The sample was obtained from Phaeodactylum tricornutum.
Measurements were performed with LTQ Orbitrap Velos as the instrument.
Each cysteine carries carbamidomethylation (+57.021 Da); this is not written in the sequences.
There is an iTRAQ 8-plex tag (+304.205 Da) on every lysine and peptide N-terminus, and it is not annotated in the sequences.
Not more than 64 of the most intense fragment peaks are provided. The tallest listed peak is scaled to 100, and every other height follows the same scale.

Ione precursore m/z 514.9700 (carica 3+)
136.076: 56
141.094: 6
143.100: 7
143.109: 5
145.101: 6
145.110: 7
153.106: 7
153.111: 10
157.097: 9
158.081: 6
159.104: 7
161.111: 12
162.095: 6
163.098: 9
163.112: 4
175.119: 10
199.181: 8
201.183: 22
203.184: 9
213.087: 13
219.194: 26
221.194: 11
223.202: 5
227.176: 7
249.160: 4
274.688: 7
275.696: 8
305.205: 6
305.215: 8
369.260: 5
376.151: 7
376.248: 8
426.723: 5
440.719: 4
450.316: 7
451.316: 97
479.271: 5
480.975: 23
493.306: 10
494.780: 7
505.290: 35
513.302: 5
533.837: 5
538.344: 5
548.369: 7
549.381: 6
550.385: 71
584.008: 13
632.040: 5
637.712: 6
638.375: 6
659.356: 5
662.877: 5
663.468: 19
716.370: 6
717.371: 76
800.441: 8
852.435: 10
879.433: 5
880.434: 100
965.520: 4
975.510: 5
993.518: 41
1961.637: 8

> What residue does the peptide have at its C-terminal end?
It is lysine (K).

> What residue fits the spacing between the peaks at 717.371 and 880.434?
The residue matching the gap of 163.063 is tyrosine (Y), residue mass 163.063.

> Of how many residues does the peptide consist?
Number of residues: 8.

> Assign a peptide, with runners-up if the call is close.
AEPDYLVK
Estimated confidence: 99%

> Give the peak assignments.
451.316 is y1, 550.385 is y2, 275.696 is y2^2, 663.468 is y3, 376.248 is b1, 505.290 is b2, 717.371 is b4, 880.434 is b5, 993.518 is b6, 975.510 is b6-H2O, 852.435 is a5, 965.520 is a6, 213.087 is internal PD, 376.151 is internal PDY, 136.076 is Y immonium, 305.215 is tag ion

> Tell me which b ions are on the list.
b1, b2, b4, b5 and b6.

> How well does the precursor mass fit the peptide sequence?
Against the calculated m/z of 514.9711, the error is -2.1 ppm.

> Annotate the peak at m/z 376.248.
What appears at m/z 376.248 is b1, namely the first residue (A), charge 1+.